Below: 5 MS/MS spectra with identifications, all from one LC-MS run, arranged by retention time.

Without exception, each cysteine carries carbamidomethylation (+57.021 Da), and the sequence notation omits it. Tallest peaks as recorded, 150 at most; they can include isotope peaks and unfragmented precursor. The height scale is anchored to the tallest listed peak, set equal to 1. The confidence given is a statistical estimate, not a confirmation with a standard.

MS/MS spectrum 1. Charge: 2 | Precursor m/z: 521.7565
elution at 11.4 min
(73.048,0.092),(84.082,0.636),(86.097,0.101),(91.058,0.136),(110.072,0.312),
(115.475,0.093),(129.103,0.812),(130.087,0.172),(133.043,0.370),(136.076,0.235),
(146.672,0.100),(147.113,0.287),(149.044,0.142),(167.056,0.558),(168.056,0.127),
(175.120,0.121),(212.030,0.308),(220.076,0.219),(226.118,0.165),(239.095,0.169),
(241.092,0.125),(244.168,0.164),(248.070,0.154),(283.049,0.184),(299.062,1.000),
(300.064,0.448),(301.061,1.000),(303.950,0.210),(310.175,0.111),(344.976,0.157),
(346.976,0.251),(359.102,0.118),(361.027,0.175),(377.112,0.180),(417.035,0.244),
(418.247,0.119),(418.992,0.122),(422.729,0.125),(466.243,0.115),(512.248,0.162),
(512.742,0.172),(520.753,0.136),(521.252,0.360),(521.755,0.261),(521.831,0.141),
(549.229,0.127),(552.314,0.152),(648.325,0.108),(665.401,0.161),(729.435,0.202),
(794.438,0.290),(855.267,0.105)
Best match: CSEINKYK with an M+1 precursor
How sure: 99%
From protein: Carnosine N-methyltransferase (Carnmt1, Q80UY1)
Precursor neutral mass: 1041.498 Da (M+1 peak)
Matched peaks:
84.082,imm. K-17
86.097,imm. L/I
129.103,y1-18
130.087,y1-17
133.043,a1
136.076,imm. Y
147.113,y1
220.076,a2
248.070,b2
310.175,y2
359.102,b3-18
377.112,b3
512.248,parent-18^2
512.742,parent-17^2
521.252,parent^2
521.755,parent^2 isotope
552.314,y4
665.401,y5
794.438,y6

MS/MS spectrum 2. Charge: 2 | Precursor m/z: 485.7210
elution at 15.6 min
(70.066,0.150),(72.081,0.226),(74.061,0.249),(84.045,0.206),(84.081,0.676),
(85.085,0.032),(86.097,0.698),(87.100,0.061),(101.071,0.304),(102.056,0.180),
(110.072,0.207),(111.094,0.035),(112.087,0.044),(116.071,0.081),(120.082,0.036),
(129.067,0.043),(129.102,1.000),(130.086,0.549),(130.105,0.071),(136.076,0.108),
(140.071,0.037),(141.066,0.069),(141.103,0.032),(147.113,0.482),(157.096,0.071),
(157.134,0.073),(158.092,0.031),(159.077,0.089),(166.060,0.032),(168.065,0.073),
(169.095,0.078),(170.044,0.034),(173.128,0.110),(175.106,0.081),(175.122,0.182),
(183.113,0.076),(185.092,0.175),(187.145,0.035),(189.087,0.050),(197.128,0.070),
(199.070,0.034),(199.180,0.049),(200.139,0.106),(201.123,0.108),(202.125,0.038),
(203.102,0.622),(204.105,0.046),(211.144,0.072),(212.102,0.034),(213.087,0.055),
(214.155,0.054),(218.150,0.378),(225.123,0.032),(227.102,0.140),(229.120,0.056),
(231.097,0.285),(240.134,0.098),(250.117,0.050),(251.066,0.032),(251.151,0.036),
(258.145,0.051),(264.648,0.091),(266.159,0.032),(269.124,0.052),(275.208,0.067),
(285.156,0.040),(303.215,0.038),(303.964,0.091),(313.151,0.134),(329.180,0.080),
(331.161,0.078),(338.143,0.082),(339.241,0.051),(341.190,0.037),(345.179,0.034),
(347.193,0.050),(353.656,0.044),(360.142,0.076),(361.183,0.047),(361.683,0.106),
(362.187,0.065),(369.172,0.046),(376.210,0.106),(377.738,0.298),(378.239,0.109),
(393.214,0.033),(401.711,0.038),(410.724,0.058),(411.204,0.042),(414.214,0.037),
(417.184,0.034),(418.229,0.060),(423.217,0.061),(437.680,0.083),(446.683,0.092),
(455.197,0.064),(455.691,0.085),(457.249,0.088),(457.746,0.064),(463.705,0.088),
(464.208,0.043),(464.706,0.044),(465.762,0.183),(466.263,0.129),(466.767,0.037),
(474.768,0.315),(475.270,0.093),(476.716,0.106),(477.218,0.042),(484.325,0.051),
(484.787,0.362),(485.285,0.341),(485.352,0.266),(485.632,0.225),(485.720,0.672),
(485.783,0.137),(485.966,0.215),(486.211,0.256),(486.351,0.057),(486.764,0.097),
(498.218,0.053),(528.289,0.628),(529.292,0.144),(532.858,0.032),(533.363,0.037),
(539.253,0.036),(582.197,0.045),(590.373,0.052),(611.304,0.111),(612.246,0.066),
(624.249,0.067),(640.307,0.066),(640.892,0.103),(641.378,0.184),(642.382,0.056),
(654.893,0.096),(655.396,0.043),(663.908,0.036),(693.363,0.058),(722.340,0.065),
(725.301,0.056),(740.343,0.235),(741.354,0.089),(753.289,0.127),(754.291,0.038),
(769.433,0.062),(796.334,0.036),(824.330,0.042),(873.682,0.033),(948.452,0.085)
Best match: TEELEEAK plus a sodium ion in place of a proton (+21.982 Da), site not determined
How sure: 90%
Precursor neutral mass: 969.427 Da
Matched peaks:
74.061,a1
84.045,imm. E-18
84.081,imm. K-17
85.085,imm. K-17 isotope
86.097,imm. L/I
87.100,imm. L/I isotope
102.056,imm. E
129.102,y1-18
130.086,y1-17
130.105,y1-18 isotope
147.113,y1
200.139,y2-18
201.123,y2-17
202.125,y2-17 isotope
203.102,a2
204.105,a2 isotope
213.087,b2-18
218.150,y2
231.097,b2
329.180,y3-18
347.193,y3
360.142,b3
476.716,parent-18^2
477.218,parent-18^2 isotope
485.720,parent^2
498.218,y4
611.304,y5
624.249,b5
722.340,y6-18
725.301,a6
740.343,y6
753.289,b6
754.291,b6 isotope
796.334,a7
824.330,b7

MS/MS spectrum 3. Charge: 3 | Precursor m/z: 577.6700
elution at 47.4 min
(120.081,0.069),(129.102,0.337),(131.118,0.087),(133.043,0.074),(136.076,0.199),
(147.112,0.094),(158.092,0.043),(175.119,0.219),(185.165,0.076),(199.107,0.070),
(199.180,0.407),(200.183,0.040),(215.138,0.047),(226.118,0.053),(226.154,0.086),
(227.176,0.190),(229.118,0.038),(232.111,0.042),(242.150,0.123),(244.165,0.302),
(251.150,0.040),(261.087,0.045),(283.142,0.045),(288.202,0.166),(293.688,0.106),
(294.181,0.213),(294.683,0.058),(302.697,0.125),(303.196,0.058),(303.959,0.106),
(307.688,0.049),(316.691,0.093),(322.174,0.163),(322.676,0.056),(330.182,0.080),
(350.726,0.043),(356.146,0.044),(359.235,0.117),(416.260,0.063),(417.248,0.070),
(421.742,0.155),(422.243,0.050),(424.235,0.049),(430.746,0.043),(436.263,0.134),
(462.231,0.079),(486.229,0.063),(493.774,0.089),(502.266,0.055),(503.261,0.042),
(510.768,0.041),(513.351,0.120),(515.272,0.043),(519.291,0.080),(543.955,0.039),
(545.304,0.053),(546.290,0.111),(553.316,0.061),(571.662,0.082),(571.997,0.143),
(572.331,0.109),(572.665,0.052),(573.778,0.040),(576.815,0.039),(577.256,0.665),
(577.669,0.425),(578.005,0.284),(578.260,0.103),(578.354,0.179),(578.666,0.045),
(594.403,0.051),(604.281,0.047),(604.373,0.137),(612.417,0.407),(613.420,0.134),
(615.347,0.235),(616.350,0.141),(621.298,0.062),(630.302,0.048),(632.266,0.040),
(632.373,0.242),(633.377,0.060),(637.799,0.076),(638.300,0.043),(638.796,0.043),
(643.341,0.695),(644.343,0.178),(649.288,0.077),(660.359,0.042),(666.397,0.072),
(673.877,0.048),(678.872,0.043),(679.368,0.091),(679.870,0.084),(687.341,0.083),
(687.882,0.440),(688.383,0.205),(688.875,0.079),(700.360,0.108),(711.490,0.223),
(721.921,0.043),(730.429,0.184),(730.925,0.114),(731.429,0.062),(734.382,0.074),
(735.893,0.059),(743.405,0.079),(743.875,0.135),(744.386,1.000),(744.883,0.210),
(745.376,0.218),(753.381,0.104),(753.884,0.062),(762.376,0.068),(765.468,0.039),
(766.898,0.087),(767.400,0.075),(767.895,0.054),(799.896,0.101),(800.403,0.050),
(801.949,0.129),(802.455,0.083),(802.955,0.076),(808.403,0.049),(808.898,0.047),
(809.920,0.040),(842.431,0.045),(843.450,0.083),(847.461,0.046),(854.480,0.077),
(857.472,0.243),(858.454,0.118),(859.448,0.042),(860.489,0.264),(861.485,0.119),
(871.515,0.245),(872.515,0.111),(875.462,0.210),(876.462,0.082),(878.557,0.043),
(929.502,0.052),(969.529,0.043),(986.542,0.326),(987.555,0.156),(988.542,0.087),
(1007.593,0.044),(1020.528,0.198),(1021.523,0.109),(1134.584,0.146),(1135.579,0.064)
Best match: QYK(me3)GIIDCVVRIPK
How sure: 85%
Competing matches: another sequence or form (15%)
Mass error: -1.8 ppm
Precursor neutral mass: 1729.988 Da
Matched peaks:
129.102,y1-18
133.043,imm. C(cam)
136.076,imm. Y
147.112,y1
226.154,y2-18
244.165,y2
307.688,b5-18^2
316.691,b5^2
421.742,b7-18^2
422.243,b7-18^2 isotope
430.746,b7^2
436.263,y7^2
493.774,y8^2
502.266,b4-17
510.768,b8^2
513.351,y4
515.272,int. CVVR
519.291,b4
571.662,parent-18^3
571.997,parent-17^3
572.331,parent-17^3 isotope
572.665,parent-17^3 2nd isotope
577.669,parent^3
578.005,parent^3 isotope
612.417,y5
613.420,y5 isotope
615.347,b5-17
616.350,b5-17 isotope
632.373,b5
633.377,b5 isotope
678.872,b11-18^2
679.368,b11-17^2
679.870,b11-17^2 isotope
687.882,b11^2
688.383,b11^2 isotope
711.490,y6
843.450,b7-17
854.480,y7-17
860.489,b7
861.485,b7 isotope
871.515,y7
872.515,y7 isotope
986.542,y8

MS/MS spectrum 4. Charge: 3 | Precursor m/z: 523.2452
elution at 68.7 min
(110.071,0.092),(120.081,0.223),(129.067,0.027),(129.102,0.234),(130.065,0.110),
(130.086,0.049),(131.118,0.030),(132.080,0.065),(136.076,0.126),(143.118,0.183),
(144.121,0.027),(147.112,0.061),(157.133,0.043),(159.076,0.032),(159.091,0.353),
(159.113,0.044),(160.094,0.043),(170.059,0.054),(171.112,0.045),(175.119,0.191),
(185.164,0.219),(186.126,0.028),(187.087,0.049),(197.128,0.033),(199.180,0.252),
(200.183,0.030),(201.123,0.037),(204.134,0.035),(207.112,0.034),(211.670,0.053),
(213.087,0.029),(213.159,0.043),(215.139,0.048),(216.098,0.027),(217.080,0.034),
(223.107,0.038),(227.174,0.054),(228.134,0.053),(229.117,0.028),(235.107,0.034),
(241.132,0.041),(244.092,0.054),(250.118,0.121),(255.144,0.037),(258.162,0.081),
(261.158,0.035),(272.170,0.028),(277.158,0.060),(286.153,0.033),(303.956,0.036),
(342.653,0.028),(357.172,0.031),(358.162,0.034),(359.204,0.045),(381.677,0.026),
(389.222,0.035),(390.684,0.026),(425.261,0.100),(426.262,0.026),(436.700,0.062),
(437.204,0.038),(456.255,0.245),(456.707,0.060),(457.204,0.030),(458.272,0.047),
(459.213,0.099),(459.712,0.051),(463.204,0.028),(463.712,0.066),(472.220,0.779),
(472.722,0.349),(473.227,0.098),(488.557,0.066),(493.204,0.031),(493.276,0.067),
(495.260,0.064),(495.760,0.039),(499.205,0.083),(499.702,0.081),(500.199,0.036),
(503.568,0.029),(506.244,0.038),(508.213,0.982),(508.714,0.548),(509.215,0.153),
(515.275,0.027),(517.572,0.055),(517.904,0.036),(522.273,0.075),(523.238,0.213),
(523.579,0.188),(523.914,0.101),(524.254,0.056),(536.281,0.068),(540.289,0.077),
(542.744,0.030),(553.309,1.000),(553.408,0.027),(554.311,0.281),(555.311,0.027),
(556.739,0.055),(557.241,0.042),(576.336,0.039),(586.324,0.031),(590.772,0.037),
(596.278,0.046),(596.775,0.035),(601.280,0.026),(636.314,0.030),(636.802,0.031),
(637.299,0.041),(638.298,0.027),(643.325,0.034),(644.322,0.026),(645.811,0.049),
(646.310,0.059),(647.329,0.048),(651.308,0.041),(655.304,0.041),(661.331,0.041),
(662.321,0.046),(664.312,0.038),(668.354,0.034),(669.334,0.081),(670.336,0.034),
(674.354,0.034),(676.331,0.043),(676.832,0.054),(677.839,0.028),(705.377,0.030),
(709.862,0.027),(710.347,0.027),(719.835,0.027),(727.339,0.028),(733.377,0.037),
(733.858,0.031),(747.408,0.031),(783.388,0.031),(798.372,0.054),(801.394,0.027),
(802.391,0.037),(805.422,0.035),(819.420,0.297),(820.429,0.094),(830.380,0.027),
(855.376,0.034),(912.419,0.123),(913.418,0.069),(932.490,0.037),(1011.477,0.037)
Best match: NYVVLSWDPPSPR + a calcium ion in place of two protons (+37.947 Da) (site open)
How sure: 90%
From protein: Myomesin 2 (Myom2, Q14BI5)
Precursor neutral mass: 1566.714 Da
Matched peaks:
136.076,imm. Y
159.091,imm. W
160.094,imm. W isotope
175.119,y1
250.118,a2
255.144,y2-17
272.170,y2
277.158,y5^2
359.204,y3
456.255,y4
517.572,parent-17^3
517.904,parent-17^3 isotope
536.281,y5-17
553.309,y5
554.311,y5 isotope
555.311,y5 2nd isotope
596.278,y10^2
596.775,y10^2 isotope
636.802,y11-18^2
637.299,y11-17^2
645.811,y11^2
646.310,y11^2 isotope
727.339,y12^2

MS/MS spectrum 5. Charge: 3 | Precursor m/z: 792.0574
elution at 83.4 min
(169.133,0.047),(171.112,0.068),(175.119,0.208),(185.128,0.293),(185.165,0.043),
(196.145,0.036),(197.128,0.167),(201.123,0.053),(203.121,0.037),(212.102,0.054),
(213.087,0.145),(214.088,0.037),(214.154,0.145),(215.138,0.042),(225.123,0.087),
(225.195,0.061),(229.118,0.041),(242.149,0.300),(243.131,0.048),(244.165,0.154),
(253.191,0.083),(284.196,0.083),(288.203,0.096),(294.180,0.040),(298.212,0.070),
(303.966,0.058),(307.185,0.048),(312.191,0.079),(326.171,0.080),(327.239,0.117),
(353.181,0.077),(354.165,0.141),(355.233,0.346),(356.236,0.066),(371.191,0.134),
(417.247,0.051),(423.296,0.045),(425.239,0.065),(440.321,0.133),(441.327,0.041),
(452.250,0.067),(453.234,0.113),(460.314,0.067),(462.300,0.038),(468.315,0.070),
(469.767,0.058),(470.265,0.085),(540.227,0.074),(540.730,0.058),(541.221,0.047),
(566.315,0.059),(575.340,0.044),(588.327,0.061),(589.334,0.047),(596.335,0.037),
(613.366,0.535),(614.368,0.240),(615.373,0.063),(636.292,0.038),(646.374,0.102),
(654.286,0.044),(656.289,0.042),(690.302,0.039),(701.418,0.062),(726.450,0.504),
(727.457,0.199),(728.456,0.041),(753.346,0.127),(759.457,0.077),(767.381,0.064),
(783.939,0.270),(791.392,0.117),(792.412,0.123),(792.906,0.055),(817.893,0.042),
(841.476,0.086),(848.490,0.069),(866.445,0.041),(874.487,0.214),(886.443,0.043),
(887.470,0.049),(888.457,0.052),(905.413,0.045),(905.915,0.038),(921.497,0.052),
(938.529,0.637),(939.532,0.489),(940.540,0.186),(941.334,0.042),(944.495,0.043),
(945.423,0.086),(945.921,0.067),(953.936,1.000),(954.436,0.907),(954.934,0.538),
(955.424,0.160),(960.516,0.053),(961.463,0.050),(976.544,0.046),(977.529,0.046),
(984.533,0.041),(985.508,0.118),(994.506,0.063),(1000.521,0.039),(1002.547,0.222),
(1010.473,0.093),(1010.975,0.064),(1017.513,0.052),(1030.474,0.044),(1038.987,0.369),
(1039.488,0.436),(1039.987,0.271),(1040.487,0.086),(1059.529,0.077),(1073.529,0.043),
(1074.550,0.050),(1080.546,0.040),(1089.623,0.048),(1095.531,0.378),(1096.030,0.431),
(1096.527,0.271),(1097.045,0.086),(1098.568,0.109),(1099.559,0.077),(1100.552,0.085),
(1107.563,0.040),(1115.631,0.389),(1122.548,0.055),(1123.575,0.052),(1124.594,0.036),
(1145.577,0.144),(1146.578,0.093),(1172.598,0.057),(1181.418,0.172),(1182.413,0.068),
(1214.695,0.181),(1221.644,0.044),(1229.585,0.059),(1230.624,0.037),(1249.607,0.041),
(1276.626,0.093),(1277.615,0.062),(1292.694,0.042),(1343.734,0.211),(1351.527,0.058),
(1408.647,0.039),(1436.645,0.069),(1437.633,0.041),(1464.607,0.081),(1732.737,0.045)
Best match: AILGLPNSVEEMCPDIPVLER + a sodium ion in place of a proton (+21.982 Da) (site open)
How sure: 90%
From protein: Ryanodine receptor 1 (Ryr1, E9PZQ0)
Precursor neutral mass: 2373.150 Da
Matched peaks:
169.133,int. PV-28
171.112,int. LG
175.119,y1
185.128,b2
197.128,int. PV
201.123,int. DI-28
212.102,int. PN
213.087,int. PD
214.088,int. PD isotope
215.138,int. LE-28
225.123,int. LE-18
229.118,int. DI
243.131,int. LE
284.196,int. ILG
298.212,b3
307.185,y5^2
326.171,int. PDI
327.239,a4
355.233,b4
356.236,b4 isotope
417.247,y3
423.296,int. IPVL
425.239,int. DIPV
440.321,a5
441.327,a5 isotope
468.315,b5
469.767,y8^2
596.335,y5-17
613.366,y5
614.368,y5 isotope
615.373,y5 2nd isotope
726.450,y6
727.457,y6 isotope
728.456,y6 2nd isotope
841.476,y7
848.490,b9-17
905.413,y15^2
905.915,y15^2 isotope
921.497,y8-17
938.529,y8
939.532,y8 isotope
940.540,y8 2nd isotope
945.423,y16-17^2
945.921,y16-17^2 isotope
953.936,y16^2
954.436,y16^2 isotope
954.934,y16^2 2nd isotope
1010.473,y17^2
1010.975,y17^2 isotope
1030.474,y18-17^2
1038.987,y18^2
1039.488,y18^2 isotope
1039.987,y18^2 2nd isotope
1040.487,y18^2 3rd isotope
1080.546,y9-18
1095.531,y19^2
1096.030,y19^2 isotope
1096.527,y19^2 2nd isotope
1098.568,y9
1145.577,b11
1146.578,b11 isotope
1276.626,b12
1408.647,a13
1436.645,b13

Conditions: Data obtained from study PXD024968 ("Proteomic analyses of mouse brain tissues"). Species: Mus musculus. Enzymatic digestion was performed using trypsin. Precursors were fragmented using HCD; instrument: Q Exactive HF.